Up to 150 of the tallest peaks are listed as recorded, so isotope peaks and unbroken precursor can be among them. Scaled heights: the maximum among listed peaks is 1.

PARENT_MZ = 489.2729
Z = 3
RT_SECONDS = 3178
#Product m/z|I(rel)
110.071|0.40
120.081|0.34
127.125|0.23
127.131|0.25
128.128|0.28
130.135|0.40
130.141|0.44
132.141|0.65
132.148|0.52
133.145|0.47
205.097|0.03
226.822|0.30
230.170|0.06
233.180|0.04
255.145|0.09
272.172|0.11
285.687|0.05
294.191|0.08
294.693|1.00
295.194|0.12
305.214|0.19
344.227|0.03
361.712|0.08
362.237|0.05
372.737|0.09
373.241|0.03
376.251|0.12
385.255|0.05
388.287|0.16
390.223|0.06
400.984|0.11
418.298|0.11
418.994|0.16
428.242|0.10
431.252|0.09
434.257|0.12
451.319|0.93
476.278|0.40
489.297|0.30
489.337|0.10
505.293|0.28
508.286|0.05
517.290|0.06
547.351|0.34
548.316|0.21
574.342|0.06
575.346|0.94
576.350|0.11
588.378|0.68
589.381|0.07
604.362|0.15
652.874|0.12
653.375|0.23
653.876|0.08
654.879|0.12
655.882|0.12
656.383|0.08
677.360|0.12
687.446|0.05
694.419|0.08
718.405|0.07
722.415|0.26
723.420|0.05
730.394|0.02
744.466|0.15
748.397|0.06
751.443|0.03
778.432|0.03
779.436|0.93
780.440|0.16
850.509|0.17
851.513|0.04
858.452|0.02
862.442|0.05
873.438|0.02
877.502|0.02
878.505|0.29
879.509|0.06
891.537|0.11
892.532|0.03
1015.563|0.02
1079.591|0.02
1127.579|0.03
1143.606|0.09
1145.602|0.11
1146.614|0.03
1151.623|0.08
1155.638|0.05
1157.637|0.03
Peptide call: (tmtpro)-EAVNAEYIPR
Match confidence: 0.90
PTMs: a TMTpro tag on the N-terminus
Molecular formula: C59[13C]7H105N15[15N]2O20
Precursor mass error: +4.9 ppm
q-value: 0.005
Source protein: Dipeptidyl anminopeptidase (Bd2519, Q6MK90)
Species: Bdellovibrio bacteriovorus
Measured neutral mass: 1464.797 Da
Residues whose order the peaks leave open: P9-R10
Ion assignments:
ion	m/z
reporter ion	127.13
reporter ion	127.13
reporter ion	128.13
reporter ion	130.14
reporter ion	130.14
reporter ion	132.14
reporter ion	132.15
reporter ion	133.15
y2-NH3	255.15
y2	272.17
intact tag	305.21
y3	385.26
b1	434.26
b2	505.29
y4	548.32
b3	604.36
y5	677.36
b4	718.41
y6-H2O	730.39
y6	748.40
y7	862.44
Likely interfering peptide: (tmtpro)-GGGVFGVHK(tmtpro) (3+, m/z 489.30): y1 451.32, b3 476.28, b4 575.35, y2 588.38, y3 687.45, b5 722.42, y4 744.47, b6 779.44, b7 878.51, y5 891.54, b8 1015.56

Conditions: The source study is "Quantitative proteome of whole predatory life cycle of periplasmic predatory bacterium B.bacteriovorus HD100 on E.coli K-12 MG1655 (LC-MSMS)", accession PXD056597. Species: Bdellovibrio bacteriovorus HD100. Sample details: strain: HD100 and K-12 MG1655; material: cell pellet; genotype: wild type; medium: Ca/HEPES buffer. Digested with trypsin. Instrument used: Orbitrap Fusion Lumos.